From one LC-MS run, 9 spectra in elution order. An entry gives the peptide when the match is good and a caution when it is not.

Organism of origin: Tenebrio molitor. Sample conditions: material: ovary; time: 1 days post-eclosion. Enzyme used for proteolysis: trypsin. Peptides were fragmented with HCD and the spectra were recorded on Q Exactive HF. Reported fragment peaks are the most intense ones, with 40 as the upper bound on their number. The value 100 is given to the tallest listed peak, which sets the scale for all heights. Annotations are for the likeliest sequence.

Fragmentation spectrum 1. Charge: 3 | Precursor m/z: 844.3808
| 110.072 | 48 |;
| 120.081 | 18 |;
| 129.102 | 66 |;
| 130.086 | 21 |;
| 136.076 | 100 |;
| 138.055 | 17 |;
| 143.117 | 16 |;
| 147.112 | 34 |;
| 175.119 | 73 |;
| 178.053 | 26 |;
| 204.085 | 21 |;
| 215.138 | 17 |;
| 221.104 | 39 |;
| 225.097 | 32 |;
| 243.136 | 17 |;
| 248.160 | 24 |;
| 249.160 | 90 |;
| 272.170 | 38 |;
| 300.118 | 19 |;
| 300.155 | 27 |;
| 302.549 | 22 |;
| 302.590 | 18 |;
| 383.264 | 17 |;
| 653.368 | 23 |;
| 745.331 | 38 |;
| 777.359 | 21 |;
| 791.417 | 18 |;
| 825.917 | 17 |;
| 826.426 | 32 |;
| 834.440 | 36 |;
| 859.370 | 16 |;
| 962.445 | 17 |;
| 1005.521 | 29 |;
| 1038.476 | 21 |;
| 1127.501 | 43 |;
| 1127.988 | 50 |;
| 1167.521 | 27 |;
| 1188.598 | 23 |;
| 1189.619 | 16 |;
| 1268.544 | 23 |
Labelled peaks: imm. Y 136.08; a2 249.16; y1-H2O 129.10; b18 2+ 1127.99; imm. H 110.07; y18 2+ 1127.50; y6 745.33; y1 147.11; y1-NH3 130.09; y7 859.37
Possible sequences: {"YISEDVDRQWNQHNPENEEK picked at isotope +1": "90%"}
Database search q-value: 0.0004
Precursor neutral mass: 2530.121 Da (M+1 peak)

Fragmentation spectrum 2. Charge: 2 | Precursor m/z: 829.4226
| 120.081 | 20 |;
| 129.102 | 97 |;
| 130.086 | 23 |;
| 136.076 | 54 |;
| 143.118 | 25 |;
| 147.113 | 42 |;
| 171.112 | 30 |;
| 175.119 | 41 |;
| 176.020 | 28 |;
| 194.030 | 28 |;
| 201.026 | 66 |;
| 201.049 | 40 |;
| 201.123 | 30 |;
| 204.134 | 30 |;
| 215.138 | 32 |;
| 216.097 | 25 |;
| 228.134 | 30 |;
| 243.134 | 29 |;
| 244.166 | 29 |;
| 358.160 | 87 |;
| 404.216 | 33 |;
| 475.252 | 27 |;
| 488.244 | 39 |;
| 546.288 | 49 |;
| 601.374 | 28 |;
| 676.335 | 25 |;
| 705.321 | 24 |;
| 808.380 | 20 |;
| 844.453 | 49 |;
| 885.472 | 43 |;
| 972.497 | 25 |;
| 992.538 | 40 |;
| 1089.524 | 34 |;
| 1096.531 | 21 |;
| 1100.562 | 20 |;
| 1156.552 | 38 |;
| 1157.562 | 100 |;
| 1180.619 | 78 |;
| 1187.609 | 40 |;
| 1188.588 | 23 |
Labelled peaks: y1-H2O 129.10; b3 358.16; y8 844.45; y5 546.29; y1 147.11; y11 1187.61; y3 404.22; a2 215.14; b2 243.13; y4 475.25; y1-NH3 130.09; y10 1100.56
Possible sequences: {"IEDLSQQAQVAAAE[+57.0215]K": "75%"}
Precursor neutral mass: 1656.831 Da

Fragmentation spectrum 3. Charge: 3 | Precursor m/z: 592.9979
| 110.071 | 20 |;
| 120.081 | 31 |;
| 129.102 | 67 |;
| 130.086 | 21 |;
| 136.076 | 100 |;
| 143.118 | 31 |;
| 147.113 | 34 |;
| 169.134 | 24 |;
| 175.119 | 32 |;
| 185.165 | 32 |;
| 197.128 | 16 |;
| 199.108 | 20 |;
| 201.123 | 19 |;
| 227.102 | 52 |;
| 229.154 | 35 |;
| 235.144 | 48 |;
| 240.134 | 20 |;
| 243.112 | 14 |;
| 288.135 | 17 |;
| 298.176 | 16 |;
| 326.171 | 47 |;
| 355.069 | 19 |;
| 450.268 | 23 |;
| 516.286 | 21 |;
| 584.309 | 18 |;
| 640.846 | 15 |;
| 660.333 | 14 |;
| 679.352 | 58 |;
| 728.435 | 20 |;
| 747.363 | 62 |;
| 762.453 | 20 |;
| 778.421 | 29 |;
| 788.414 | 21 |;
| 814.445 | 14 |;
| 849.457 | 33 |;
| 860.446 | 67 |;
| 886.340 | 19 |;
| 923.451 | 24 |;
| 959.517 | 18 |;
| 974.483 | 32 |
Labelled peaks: imm. Y 136.08; y5 679.35; y7 849.46; y1 175.12; y6 778.42; y4 516.29; b3-NH3 298.18; b7 814.45
Possible sequences: {"VSKRDDLLAVYNQVR picked at isotope +1": "90%"}
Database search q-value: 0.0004
Precursor neutral mass: 1775.972 Da (M+1 peak)

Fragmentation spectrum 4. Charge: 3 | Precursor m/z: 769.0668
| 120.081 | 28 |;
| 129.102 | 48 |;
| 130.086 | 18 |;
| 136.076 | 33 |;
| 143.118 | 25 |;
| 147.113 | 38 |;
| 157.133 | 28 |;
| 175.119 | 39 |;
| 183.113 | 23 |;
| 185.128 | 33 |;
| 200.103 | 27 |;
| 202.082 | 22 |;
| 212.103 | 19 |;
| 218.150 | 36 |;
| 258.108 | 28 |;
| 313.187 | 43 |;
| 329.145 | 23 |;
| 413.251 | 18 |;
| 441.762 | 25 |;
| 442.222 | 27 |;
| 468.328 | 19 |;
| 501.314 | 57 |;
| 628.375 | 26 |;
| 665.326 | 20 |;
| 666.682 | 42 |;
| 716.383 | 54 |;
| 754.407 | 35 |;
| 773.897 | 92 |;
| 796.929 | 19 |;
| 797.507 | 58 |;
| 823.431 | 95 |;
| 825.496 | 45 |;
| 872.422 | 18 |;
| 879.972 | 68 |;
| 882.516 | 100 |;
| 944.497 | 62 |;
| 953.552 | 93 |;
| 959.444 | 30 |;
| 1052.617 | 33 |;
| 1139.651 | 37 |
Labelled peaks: -
Possible sequences: no confident match
Precursor neutral mass: 2304.179 Da

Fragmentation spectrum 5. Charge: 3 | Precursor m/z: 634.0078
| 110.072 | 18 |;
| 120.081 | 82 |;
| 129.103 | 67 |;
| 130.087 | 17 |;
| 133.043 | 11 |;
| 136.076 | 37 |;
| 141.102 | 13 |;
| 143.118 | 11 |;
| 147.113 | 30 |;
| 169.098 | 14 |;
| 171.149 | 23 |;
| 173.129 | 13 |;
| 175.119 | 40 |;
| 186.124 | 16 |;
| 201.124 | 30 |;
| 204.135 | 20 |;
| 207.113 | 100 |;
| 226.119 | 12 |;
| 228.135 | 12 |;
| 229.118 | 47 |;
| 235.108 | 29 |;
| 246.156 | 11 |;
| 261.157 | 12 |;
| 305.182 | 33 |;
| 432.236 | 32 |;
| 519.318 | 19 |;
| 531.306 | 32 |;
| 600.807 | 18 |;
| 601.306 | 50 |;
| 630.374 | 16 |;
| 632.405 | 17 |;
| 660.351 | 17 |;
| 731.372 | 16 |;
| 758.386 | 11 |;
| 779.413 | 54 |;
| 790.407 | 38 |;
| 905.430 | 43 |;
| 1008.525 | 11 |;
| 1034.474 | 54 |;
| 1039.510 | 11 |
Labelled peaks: y1-H2O 129.10; y15 2+ 779.41; b2 229.12; y3 305.18; y1 147.11; a2 201.12; y2 204.14; y5 519.32; y1-NH3 130.09; y6 632.41; y2-H2O 186.12
Possible sequences: {"IDLPAEGDKNDVITITGK picked at isotope +1": "90%"}
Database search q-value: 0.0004
Precursor neutral mass: 1899.002 Da (M+1 peak)

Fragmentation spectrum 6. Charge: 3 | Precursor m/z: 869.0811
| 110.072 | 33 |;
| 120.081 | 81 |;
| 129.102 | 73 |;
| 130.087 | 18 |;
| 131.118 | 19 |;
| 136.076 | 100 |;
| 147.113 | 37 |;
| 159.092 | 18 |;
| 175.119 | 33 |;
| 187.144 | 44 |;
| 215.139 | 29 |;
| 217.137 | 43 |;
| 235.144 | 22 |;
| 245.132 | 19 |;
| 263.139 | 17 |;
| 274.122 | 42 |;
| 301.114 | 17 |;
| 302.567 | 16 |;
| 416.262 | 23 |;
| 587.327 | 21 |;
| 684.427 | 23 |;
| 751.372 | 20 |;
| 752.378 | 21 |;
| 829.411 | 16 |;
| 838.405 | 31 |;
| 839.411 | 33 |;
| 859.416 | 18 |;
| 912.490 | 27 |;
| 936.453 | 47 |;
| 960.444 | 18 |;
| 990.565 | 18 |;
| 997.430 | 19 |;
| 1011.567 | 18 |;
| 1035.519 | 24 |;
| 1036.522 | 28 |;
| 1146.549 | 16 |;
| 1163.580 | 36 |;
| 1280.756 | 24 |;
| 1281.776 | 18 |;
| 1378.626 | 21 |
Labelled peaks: imm. Y 136.08; imm. F 120.08; y1-H2O 129.10; a2 217.14; y1 147.11; imm. H 110.07; b2 245.13; y7 960.44; y1-NH3 130.09; y6 829.41
Possible sequences: {"MLAAGTHLGTSNVDFQMEQYVYK picked at isotope +2": "55%"}
Precursor neutral mass: 2604.221 Da (M+2 peak)

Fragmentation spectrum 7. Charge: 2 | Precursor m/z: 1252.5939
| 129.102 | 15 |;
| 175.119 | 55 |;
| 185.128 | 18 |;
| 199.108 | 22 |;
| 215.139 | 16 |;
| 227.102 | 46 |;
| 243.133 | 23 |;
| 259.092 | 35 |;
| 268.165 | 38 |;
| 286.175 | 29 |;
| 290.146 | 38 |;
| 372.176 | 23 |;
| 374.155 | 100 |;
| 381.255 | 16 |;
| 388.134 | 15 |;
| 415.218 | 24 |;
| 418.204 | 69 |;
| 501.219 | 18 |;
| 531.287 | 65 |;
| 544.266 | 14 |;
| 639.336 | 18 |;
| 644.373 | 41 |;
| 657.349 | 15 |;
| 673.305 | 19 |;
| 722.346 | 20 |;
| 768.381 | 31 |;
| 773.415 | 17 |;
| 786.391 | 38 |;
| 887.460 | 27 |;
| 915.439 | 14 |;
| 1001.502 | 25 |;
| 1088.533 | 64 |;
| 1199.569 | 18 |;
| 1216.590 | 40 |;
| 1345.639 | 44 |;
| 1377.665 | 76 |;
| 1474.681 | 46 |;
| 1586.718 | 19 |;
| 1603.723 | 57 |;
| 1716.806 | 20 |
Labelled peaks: y3 418.20; y4 531.29; y9 1088.53; y13 1603.72; y1 175.12; y12 1474.68; y11 1345.64; y5 644.37; y10 1216.59; b7 786.39; b3-H2O 268.17; y2 290.15; internal EE 259.09; b7-H2O 768.38; b3 286.18; y7 887.46; y8 1001.50; internal ATLE 415.22; internal LE 243.13; internal LEE 372.18; y14 1716.81; y10-NH3 1199.57; b6-H2O 639.34; internal LEEE 501.22; b2 185.13; y6 773.42; internal TL 215.14; b6 657.35; internal EEE 388.13
Possible sequences: {"IATLEEEIEEEQSNNELLQDR picked at isotope +2": "99%"}
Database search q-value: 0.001
Precursor neutral mass: 2503.173 Da (M+2 peak)

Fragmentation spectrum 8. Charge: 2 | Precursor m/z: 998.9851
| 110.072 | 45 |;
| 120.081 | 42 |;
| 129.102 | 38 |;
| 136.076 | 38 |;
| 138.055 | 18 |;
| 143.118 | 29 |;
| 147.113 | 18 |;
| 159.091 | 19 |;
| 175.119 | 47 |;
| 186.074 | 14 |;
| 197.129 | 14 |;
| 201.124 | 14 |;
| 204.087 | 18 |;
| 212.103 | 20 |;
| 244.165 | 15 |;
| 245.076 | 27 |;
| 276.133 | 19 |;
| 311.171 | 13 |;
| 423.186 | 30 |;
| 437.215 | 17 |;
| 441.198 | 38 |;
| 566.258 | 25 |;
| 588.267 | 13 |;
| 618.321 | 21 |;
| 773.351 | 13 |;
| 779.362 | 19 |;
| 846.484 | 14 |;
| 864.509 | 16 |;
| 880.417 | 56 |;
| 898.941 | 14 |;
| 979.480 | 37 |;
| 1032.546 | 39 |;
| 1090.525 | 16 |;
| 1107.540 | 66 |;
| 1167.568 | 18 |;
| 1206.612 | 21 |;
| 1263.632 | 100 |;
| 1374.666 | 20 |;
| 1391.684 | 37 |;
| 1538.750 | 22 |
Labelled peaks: y11 1263.63; y9 1107.54; y7 880.42; y1 175.12; imm. F 120.08; b4-H2O 441.20; y12 1391.68; y8 979.48; b2 245.08; y4 566.26; y13 1538.75; y10 1206.61; y12-NH3 1374.67; y6 779.36; internal FQ 276.13; y3 437.22; y9-NH3 1090.53; internal VT 201.12; b5-H2O 588.27; b7-H2O 773.35
Possible sequences: {"EDLTFQGVQVTNVEFDR": "99%"}
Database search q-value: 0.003
Precursor neutral mass: 1995.956 Da

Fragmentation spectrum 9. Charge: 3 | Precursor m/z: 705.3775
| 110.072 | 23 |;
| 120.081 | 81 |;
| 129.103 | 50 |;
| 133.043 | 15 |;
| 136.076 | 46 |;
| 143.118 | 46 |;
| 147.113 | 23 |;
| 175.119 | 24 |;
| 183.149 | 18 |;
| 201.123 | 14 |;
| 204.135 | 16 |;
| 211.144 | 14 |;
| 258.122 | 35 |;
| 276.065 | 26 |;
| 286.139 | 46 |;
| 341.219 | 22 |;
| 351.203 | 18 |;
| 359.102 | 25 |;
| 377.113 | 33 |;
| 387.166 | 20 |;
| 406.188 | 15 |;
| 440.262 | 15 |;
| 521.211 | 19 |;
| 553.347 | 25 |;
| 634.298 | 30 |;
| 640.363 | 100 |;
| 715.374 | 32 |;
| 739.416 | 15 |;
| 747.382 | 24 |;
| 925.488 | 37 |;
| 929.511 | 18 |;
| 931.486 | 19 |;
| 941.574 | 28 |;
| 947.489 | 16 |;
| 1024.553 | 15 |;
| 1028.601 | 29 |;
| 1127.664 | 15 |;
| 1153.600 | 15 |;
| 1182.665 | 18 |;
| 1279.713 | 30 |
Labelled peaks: y12 2+ 640.36; imm. F 120.08; y1-H2O 129.10; b3 377.11; y12 1279.71; b2 276.07; b3-H2O 359.10; y1 147.11; imm. H 110.07; y3 351.20; y11 1182.67; y2 204.14; b17-NH3 2+ 947.49; a1 133.04
Possible sequences: {"C[+57.0215]DTFVVLPPLTQHGVVFGK": "90%"}
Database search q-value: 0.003
Precursor neutral mass: 2113.111 Da